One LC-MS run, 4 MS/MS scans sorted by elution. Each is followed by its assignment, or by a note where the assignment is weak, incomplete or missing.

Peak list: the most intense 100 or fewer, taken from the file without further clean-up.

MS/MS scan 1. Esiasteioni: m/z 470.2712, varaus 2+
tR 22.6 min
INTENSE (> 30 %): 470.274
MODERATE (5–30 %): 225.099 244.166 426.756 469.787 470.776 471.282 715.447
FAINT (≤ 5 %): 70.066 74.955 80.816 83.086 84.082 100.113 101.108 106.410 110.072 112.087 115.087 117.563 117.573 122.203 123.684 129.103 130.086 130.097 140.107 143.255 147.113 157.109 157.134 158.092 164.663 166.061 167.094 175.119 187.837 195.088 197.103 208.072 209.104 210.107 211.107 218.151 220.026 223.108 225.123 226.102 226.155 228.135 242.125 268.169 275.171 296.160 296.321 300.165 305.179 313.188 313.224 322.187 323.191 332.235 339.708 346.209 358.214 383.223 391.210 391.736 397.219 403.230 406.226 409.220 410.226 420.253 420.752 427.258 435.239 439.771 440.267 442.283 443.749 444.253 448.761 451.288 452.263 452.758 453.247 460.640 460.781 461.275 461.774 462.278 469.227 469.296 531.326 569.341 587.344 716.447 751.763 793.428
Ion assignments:
147.113	y1 +K
218.151	y2 +A
275.171	y3 +G
346.209	y4 +A
403.230	y5 +G
531.326	y6 +K
715.447	y7 +K(prop)
426.756	y8^2 +H
225.099	b2 +SH
409.220	b3 +K(prop)
793.428	b8
397.219	b8^2
129.103	y1-H2O
130.086	y1-NH3
391.210	b3-H2O
197.103	a2
470.274	precursor^2
84.082	K-NH3 immonium
101.108	K immonium
110.072	H immonium
226.102	b2 isotope
410.226	b3 isotope
427.258	y8^2 isotope
470.776	precursor^2 isotope
716.447	y7 isotope
Peptide candidates:
  SHK(prop)KGAGAK - very likely, 90%
Chemical formula: C40H70N14O12
Calculated monoisotopic mass: 938.5298 Da
Cleavages seen: 8 of 8
Measured neutral mass: 938.528 Da

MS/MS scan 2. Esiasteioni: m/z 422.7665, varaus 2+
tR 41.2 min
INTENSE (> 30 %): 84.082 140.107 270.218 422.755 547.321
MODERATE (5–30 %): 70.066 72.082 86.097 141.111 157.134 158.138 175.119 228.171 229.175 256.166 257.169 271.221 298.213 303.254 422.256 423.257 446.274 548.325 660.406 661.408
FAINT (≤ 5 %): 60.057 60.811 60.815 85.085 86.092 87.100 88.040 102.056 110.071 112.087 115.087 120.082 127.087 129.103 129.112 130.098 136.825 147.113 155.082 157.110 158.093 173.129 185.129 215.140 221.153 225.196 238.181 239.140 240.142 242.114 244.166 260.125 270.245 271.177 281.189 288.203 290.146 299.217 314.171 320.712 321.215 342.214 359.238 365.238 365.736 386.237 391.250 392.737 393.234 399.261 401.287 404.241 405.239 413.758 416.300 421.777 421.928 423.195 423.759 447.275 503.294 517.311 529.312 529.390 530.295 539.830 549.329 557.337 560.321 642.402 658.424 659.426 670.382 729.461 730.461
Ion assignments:
175.119	y1 +R
288.203	y2 +L
359.238	y3 +A
446.274	y4 +S
547.321	y5 +T
660.406	y6 +I
298.213	b2 +K(prop)I
399.261	b3 +T
557.337	b5 +SA
157.110	y1-H2O
158.093	y1-NH3
271.177	y2-NH3
342.214	y3-NH3
529.312	y5-H2O
530.295	y5-NH3
642.402	y6-H2O
281.189	b2-NH3
157.134	a1
270.218	a2
413.758	precursor-H2O^2
185.129	int AL
215.140	int IT
242.114	int TSA-H2O
260.125	int TSA
86.097	L/I immonium
112.087	R-NH3 immonium
129.112	R immonium
87.100	L/I immonium isotope
158.138	a1 isotope
271.221	a2 isotope
299.217	b2 isotope
447.275	y4 isotope
548.325	y5 isotope
549.329	y5 2nd isotope
661.408	y6 isotope
Peptide candidates:
  K(prop)ITSALR - likely, 75%
  (prop)-KITSALR - long shot, 15%
Too few site-determining ions to place the modification firmly.
Measured neutral mass: 843.518 Da

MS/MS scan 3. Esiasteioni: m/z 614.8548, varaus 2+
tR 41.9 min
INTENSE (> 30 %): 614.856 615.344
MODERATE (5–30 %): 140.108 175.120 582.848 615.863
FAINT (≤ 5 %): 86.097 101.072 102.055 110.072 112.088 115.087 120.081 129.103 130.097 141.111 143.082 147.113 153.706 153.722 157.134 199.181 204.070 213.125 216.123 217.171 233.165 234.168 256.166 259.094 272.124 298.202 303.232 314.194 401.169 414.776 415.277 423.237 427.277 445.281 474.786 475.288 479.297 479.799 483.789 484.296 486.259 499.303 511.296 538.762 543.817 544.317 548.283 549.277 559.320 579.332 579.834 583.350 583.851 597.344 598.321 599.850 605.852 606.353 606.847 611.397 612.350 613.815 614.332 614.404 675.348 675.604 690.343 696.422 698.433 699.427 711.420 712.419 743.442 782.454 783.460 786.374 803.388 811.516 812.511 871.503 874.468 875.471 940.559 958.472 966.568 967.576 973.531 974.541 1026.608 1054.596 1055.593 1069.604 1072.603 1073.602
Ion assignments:
175.120	y1 +R
414.776	y6^2
479.297	y7^2 +E
543.817	y8^2 +E
579.332	y9^2 +A
143.082	b2 +AA
272.124	b3 +E
401.169	b4 +E
1054.596	b9
314.194	y2-NH3
427.277	y3-NH3
611.397	y4-NH3
698.433	y5-NH3
811.516	y6-NH3
940.559	y7-NH3
1069.604	y8-NH3
115.087	a2
605.852	precursor-H2O^2
614.856	precursor^2
86.097	L/I immonium
102.055	E immonium
112.088	R-NH3 immonium
415.277	y6^2 isotope
479.799	y7^2 isotope
544.317	y8^2 isotope
579.834	y9^2 isotope
606.353	precursor-H2O^2 isotope
1055.593	b9 isotope
Peptide candidates:
  AAEELSK(prop)LRR - very likely, 90%
Chemical formula: C52H93N17O17
Calculated monoisotopic mass: 1227.6935 Da
Cleavages seen: 5 of 9
Measured neutral mass: 1227.695 Da

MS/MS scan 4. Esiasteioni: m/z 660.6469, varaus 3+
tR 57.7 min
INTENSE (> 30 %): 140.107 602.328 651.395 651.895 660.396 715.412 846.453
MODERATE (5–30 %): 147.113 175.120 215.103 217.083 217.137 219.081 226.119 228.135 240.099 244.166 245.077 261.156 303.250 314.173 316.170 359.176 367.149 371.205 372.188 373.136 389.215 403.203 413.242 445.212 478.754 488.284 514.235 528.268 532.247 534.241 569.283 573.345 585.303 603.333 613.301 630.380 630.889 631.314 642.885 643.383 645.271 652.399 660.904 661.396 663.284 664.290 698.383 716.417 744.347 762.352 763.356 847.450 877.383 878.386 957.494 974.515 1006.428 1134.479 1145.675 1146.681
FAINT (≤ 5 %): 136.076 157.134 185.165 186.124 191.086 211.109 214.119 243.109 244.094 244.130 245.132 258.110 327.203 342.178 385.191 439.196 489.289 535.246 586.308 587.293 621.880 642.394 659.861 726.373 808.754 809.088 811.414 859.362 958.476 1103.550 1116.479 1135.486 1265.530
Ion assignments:
147.113	y1 +K
261.156	y2 +N
389.215	y3 +Q
488.284	y4 +V
602.328	y5 +N
715.412	y6 +L
846.453	y7 +M
974.515	y8 +Q
1103.550	y9 +E
219.081	b2 +MS
534.241	b4 +MK(prop)
663.284	b5 +E
762.352	b6 +V
877.383	b7 +D
439.196	b7^2
1006.428	b8 +E
1134.479	b9 +Q
1265.530	b10 +M
244.130	y2-NH3
371.205	y3-H2O
372.188	y3-NH3
585.303	y5-NH3
698.383	y6-NH3
957.494	y8-NH3
645.271	b5-H2O
744.347	b6-H2O
859.362	b7-H2O
1116.479	b9-H2O
191.086	a2
186.124	int NV-CO
214.119	int NV
215.103	int VD
217.083	int DE-CO
217.137	int ML-CO
228.135	int LN
240.099	int EQ-H2O
243.109	int QN
245.077	int DE
245.132	int ML
258.110	int EQ
314.173	int K(prop)E
316.170	int MK(prop)
327.203	int LNV
342.178	int NVQ
359.176	int MLN
373.136	int DEQ
385.191	int SMK(prop)-H2O
403.203	int SMK(prop)
413.242	int K(prop)EV
445.212	int MK(prop)E
528.268	int K(prop)EVD
532.247	int SMK(prop)E
489.289	y4 isotope
535.246	b4 isotope
586.308	y5-NH3 isotope
603.333	y5 isotope
664.290	b5 isotope
716.417	y6 isotope
763.356	b6 isotope
847.450	y7 isotope
878.386	b7 isotope
1135.486	b9 isotope
Peptide candidates:
  MSMK(prop)EVDEQMLNVQNK - very likely, 85%
Chemical formula: C81H138N22O29S3
Calculated monoisotopic mass: 1978.9162 Da
Cleavages seen: 13 of 15
Measured neutral mass: 1978.919 Da

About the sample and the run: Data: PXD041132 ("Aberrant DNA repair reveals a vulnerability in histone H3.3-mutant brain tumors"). Organism of origin: Homo sapiens. Proteins were subjected to digestion with trypsin. Fragmentation was carried out by HCD, with Q Exactive HF as the instrument.